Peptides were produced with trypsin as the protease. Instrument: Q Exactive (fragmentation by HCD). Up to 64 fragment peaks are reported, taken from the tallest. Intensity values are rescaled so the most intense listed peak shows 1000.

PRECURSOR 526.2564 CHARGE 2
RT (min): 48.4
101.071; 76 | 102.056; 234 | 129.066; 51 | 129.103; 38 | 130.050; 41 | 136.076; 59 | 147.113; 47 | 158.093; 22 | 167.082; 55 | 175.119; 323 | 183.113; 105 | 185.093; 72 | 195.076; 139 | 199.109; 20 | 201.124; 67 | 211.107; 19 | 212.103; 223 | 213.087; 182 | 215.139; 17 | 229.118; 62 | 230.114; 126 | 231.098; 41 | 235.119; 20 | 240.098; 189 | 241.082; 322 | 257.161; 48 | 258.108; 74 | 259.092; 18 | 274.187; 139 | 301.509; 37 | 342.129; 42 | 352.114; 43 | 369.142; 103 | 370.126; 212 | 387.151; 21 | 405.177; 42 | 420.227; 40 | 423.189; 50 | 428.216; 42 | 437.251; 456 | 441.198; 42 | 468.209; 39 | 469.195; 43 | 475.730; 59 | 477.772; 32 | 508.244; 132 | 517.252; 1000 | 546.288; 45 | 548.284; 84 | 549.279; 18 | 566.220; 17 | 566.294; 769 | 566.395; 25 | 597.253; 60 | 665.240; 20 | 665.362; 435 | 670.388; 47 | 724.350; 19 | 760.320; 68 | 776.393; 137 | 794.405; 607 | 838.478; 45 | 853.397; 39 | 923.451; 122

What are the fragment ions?
175.119 y1; 274.187 y2; 437.251 y3; 566.294 y4; 665.362 y5; 794.405 y6; 923.451 y7; 258.108 b2; 387.151 b3; 158.093 y1-NH3; 257.161 y2-NH3; 420.227 y3-NH3; 548.284 y4-H2O; 776.393 y6-H2O; 240.098 b2-H2O; 241.082 b2-NH3; 369.142 b3-H2O; 370.126 b3-NH3; 468.209 b4-H2O; 469.195 b4-NH3; 597.253 b5-H2O; 760.320 b6-H2O; 101.071 a1; 230.114 a2; 517.252 p-H2O++; 201.124 internal EV-CO; 211.107 internal EV-H2O; 229.118 internal EV; 231.098 internal EE-CO; 259.092 internal EE; 102.056 immonium E; 136.076 immonium Y

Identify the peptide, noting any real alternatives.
{"QEEVEYVR": "very strong, 99%"}

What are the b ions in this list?
b2 and b3.

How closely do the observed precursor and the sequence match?
The calculated value is m/z 526.2564, and the resulting error is +0.1 ppm.

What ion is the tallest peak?
What appears at m/z 517.252 is p-H2O++, namely the whole peptide after loss of water.